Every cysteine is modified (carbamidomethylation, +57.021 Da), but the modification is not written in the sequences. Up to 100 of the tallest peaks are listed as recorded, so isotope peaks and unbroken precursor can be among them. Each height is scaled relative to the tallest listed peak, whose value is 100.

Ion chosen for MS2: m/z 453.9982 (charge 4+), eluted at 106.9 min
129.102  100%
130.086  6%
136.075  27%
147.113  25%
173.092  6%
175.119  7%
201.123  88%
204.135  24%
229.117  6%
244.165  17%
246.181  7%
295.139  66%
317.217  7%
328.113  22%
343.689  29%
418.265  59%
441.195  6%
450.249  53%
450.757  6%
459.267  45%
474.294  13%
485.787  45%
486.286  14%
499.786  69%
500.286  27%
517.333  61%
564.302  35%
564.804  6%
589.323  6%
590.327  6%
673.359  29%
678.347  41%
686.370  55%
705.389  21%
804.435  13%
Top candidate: KVGESLREVEPDDLVK (highly likely)
Elemental formula: C78H133N21O28 | Calculated monoisotopic mass: 1811.9629 Da | Error: +0.4 ppm | Explained intensity: 44% | Protein: ATP-dependent Clp protease ATP-binding subunit ClpX (clpX, Q88KI9) | Position in protein: 298-313 | Measured neutral mass: 1811.964 Da | Residues whose order the peaks leave open: K1-E8, D13-L14
Peak assignments:
* 129.102 = y1-H2O
* 499.786 = b9^2
* 686.370 = y6
* 450.249 = b8^2
* 564.302 = b10^2
* 343.689 = y6^2
* 500.286 = b9^2 M+1
* 147.113 = y1
* 328.113 = int PDD
* 474.294 = y4
* 246.181 = y2
* 130.086 = y1-NH3
* 441.195 = int VEPD
* 589.323 = y5
* 564.804 = b10^2 M+1

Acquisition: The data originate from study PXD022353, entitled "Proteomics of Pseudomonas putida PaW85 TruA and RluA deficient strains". Species of origin: Pseudomonas putida KT2440. Recorded for this sample: strain: PaW85 (KT2440 isogenic); material: whole cells; genotype: truA deletion; medium: M9 glucose + casamino acids; time: mid-log phase. Peptides were generated by digestion with trypsin. Spectra were acquired on LTQ Orbitrap XL.